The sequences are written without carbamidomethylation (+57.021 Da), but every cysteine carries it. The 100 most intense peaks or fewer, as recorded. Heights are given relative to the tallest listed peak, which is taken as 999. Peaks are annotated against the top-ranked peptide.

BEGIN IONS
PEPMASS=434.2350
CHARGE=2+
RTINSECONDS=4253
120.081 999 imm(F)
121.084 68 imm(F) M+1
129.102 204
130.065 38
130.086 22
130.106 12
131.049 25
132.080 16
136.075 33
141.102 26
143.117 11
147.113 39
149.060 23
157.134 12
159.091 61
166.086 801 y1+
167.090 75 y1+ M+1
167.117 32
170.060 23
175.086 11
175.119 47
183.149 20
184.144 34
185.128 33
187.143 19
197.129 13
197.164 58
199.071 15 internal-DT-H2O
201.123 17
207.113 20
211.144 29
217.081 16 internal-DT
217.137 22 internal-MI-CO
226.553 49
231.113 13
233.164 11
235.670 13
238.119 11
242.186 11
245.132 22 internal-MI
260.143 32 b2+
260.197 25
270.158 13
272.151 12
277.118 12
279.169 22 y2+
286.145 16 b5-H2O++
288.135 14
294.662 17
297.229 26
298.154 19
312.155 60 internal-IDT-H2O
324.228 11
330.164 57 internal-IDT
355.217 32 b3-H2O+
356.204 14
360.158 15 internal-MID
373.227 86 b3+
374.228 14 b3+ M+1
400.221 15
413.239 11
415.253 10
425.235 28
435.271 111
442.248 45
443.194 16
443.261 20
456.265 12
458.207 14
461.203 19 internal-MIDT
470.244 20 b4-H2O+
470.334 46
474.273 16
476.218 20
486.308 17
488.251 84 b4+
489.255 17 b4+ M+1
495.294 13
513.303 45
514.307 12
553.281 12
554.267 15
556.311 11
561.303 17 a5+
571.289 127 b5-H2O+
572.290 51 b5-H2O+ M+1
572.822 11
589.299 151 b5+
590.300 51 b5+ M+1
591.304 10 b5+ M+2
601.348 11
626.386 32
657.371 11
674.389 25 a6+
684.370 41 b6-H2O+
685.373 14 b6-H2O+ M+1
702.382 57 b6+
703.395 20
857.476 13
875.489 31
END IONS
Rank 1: KMIDTLF, fairly confident
Modified residues: none; Chemical formula: C40H66N8O11S; Calculated mass: 866.4572 Da; Mass error: -2.0 ppm; Matched intensity: 63%; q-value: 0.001; Protein match: ABC-type dipeptide transport system, periplasmic component (Ferpe_1837, H9UEE5); Residues: 338-344; Protein's organism: Fervidobacterium pennivorans; Observed mass: 866.455 Da; Termini: one end was not made by the enzyme

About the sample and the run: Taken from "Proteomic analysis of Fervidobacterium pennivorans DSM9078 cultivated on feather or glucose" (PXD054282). Sample: Fervidobacterium pennivorans DSM 9078. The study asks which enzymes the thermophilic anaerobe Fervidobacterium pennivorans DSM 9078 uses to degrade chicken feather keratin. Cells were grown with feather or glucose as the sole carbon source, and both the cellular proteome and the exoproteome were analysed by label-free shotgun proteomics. The protein sample was treated with trypsin for digestion. Recorded on Orbitrap Exploris 480.